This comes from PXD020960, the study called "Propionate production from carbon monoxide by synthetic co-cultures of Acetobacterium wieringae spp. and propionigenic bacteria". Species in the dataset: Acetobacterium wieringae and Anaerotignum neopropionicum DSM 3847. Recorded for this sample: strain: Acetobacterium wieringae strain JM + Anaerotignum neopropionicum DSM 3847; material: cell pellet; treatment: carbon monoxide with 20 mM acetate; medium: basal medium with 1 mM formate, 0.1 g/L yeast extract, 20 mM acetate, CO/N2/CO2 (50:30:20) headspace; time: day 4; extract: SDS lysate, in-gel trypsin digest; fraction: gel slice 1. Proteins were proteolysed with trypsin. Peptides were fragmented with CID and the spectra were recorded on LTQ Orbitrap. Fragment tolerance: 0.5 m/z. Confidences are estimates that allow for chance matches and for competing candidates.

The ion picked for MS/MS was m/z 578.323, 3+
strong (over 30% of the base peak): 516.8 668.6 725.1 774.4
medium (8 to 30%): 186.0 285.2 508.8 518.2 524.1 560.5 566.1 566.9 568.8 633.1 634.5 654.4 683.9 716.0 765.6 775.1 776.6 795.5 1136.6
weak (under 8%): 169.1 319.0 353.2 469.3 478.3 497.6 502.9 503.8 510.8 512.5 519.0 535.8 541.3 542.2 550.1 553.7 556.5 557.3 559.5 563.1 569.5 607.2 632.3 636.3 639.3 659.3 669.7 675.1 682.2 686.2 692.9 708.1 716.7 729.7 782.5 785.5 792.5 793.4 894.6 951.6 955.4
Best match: GQVLAKPGSIKPHTHY (prob. 99%)
Elemental formula: C79H125N23O21
Calculated monoisotopic mass: 1731.9420 Da
Matched intensity: 62%
Bonds covered: 10 of 15
Termini: one end was not made by the enzyme
Order not shown by the fragments: G1-Q2, P7-I10, H13-T14
Interpreted peaks:
- 169.1: b2-NH3
- 186.0: b2
- 285.2: b3
- 319.0: y2
- 469.3: b5
- 516.8: y14³⁺
- 518.2: b15³⁺
- 557.3: y4
- 568.8: y10²⁺
- 633.1: y11²⁺
- 636.3: y5-H2O
- 654.4: y5
- 668.6: y12²⁺
- 708.1: b14²⁺
- 716.0: y13-H2O²⁺
- 725.1: y13²⁺
- 765.6: y14-H2O²⁺ or y6-NH3
- 774.4: y14²⁺
- 776.6: b15²⁺
- 782.5: y6
- 951.6: b10
- 1136.6: y10